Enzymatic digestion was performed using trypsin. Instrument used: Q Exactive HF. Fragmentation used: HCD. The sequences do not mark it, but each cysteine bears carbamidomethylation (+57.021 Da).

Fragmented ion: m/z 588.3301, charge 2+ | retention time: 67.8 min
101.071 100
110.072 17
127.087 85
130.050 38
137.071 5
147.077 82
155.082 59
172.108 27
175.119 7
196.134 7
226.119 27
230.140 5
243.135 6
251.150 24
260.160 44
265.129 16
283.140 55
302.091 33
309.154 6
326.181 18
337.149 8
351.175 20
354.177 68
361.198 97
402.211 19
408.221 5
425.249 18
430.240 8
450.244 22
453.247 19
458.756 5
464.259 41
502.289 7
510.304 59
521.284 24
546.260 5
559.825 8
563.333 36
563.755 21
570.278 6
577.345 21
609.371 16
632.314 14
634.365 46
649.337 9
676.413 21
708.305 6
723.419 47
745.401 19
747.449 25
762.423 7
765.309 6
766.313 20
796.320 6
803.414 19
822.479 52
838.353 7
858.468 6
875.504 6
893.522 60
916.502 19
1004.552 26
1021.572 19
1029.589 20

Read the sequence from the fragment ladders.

Precursor at m/z 588.3301 and 2+, hence neutral mass 1174.646 Da.

Stepping through the y ions from the C-terminus, beginning from water plus a proton (19.018):
y1 147.077: +128.059 = Q
y2 260.160: +113.083 = L/I
y4 510.304: +250.144 = perhaps H + L/I (order unknown)
y5 609.371: +99.067 = V
y6 723.419: +114.048 = N
y7 822.479: +99.060 = V
y8 893.522: +71.043 = A
y9 1021.572: +128.050 = Q
Final y -> MH+: 154.08 = perhaps G + P (order unknown)

b-ion series, N-terminus onward, starting at 1.007 (a proton):
b2 155.082: +154.075 = perhaps G + P (order unknown)
b3 283.140: +128.058 = Q
b4 354.177: +71.037 = A
b5 453.247: +99.070 = V
b 803.414: +350.167 = an unread stretch
b 916.502: +113.088 = L/I
b 1029.589: +113.087 = L/I
Difference between MH+ less water and the last b ion: 128.05 = Q

b 803.414 plus y 510.304 differs from the neutral mass plus two protons by 137.06 = H

These steps get as far as [154.075]QAVNVHLLQ, leaving the gaps open. L stands for leucine or isoleucine, which have the same mass.

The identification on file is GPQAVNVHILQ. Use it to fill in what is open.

154.075: GP, 154.074 by calculation
Total: 1174.646 Da calculated, 1174.646 Da from the precursor.

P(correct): 99%
Ion assignments: 101.071 Q immonium | 127.087 a2 | 147.077 y1 | 354.177 b4 | 893.522 y8 | 510.304 y4 | 155.082 b2 | 283.140 b3 | 822.479 y7 | 723.419 y6 | 260.160 y2 | 464.259 internal NVHI | 130.050 y1-NH3 | 226.119 internal PQ | 1004.552 y9-NH3 | 251.150 internal HI | 450.244 b9-NH3++ | 351.175 internal NVH | 1029.589 b10 | 402.211 b8++ | 916.502 b9 | 453.247 b5 | 803.414 b8 | 1021.572 y9 | 326.181 a4 | 425.249 a5 | 110.072 H immonium | 609.371 y5 | 265.129 b3-H2O | 649.337 b7-NH3 | 559.825 y10++ | 337.149 b4-NH3 | 243.135 y2-NH3 | 458.756 b9++ | 137.071 b2-H2O